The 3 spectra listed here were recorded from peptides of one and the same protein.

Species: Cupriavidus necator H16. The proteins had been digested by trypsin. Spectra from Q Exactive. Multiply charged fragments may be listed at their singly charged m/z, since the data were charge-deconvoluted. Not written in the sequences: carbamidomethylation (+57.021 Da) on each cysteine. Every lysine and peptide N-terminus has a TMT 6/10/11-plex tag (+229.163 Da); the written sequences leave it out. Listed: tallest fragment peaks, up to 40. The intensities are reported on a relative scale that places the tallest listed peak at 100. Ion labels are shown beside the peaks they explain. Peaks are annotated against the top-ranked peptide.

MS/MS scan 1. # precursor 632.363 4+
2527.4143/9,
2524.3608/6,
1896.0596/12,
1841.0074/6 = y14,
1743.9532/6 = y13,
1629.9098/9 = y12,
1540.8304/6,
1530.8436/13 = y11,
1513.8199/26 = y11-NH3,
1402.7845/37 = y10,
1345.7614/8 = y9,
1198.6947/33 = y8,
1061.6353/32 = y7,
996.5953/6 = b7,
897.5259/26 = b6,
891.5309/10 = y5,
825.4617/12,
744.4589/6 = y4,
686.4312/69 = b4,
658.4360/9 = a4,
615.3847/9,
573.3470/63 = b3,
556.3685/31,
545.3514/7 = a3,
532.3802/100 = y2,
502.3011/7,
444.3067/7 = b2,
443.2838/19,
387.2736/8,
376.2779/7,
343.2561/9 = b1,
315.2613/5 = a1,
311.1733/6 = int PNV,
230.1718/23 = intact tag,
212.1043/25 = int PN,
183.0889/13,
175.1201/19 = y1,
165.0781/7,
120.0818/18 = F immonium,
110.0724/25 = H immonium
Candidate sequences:
1) ITELPNVQGFHGIFPDKR [0.99]

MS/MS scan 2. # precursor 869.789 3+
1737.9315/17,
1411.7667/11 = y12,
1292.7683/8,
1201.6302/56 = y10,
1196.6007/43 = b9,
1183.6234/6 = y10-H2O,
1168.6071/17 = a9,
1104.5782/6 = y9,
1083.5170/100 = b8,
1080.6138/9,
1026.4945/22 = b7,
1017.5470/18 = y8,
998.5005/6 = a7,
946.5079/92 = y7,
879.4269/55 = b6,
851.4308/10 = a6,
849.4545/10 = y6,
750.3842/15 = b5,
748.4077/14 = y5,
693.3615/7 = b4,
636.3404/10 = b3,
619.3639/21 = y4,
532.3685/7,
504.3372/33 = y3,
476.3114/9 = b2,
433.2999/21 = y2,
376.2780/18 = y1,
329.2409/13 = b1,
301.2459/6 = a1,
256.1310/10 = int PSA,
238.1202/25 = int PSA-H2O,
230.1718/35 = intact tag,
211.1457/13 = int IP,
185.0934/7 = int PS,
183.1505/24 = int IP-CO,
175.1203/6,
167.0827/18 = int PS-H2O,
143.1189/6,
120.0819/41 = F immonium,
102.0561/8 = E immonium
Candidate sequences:
1) VFCGGEFGIPLPSAPTEDAGK [0.99]

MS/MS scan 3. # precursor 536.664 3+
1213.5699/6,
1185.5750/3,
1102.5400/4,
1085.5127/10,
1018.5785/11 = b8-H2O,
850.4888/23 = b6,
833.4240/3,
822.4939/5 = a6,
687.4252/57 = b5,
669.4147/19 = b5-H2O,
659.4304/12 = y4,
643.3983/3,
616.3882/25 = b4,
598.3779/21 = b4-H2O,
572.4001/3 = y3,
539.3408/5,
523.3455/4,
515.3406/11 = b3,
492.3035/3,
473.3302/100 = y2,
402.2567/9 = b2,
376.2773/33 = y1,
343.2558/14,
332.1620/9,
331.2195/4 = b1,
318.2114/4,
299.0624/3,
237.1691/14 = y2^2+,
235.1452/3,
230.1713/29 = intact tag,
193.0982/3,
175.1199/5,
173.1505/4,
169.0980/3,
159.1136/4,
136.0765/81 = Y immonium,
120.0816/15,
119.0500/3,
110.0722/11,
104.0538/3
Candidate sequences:
1) TALTAYVSVPK [0.99]

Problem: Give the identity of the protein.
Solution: Nitrous-oxide reductase (nosZ, Q59105).

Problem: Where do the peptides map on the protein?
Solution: ITELPNVQGFHGIFPDKR (177-194), VFCGGEFGIPLPSAPTEDAGK (207-227), TALTAYVSVPK (328-338).

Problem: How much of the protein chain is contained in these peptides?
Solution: The peptides include 50 of the 643 residues of the protein (8%).